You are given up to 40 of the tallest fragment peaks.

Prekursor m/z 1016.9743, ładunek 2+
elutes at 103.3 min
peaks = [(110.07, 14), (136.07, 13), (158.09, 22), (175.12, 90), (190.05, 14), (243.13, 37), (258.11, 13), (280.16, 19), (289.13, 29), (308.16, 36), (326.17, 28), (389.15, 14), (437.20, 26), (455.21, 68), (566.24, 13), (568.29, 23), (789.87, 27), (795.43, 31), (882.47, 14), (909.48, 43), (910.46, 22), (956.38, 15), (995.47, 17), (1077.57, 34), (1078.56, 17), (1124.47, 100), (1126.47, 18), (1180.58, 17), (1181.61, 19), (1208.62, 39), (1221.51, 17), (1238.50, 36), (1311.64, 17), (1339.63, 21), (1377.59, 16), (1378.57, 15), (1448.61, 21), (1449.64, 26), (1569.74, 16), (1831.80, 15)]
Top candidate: [Gln->pyro-Glu]-QTLELARNPAMMQEMMR, probability 50%; alternatively [Gln->pyro-Glu]-QTLEIARNPAMMQEMMR, probability 50%
I/L variants: identical fragment masses.
Observed mass: 2031.934 Da
Peak assignments for the leading candidate:
y9: 1124.47
y1: 175.12
b4: 455.21
b8: 909.48
b11: 1208.62
int LE: 243.13
y10: 1238.50
b3-H2O: 308.16
b10: 1077.57
b7: 795.43
y2-NH3: 289.13
b3: 326.17
y13²⁺: 789.87
y3: 437.20
b5: 568.29
y1-NH3: 158.09
y12-NH3: 1448.61
b12: 1339.63
y10-NH3: 1221.51
y11-NH3: 1377.59
y7: 956.38
int MQE: 389.15
y4: 566.24
int QE: 258.11

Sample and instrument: Origin (species): Mus musculus. Recorded for this sample: strain: C57BL/6; material: primary cortical neurons (embryonic, 7 days in vitro); medium: neurobasal medium with B27; extract: N-terminal peptide enrichment (TAILS); fraction: fraction 2. The digesting enzyme was trypsin. Spectra were recorded on LTQ Orbitrap using HCD fragmentation.